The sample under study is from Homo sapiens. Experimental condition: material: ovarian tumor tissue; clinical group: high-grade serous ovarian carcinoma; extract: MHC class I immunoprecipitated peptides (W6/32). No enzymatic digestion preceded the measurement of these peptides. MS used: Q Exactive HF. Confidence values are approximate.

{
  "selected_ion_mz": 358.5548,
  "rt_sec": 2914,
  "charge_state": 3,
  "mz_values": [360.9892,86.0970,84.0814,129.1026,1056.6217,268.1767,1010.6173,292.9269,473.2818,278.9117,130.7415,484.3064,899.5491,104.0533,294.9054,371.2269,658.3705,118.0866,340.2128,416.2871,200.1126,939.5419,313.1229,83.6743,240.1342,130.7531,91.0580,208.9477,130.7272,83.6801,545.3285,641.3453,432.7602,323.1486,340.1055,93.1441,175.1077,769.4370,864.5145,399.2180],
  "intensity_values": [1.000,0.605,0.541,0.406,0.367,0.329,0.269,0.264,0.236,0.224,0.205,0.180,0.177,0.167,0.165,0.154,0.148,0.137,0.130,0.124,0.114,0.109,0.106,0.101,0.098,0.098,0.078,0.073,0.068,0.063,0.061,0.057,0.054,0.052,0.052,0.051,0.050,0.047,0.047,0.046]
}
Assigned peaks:
118.0866 y1
175.1077 y2
416.2871 y4
545.3285 y5
473.2818 y8^2
658.3705 b5
899.5491 b7
268.1767 b2-NH3
399.2180 b3-NH3
200.1126 b3-NH3^2
641.3453 b5-NH3
769.4370 b6-NH3
939.5419 b8-NH3
371.2269 int. LEK
84.0814 imm K-NH3
86.0970 imm L/I
104.0533 imm M
Peptide call: KRMLEKLGV, firm
Formula: C47H88N14O12S | Monoisotopic mass: 1072.6427 Da | Precursor error: -0.1 ppm | Intensity explained: 43% | Cleavages seen: 5 of 8 | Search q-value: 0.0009 | Precursor neutral mass: 1072.643 Da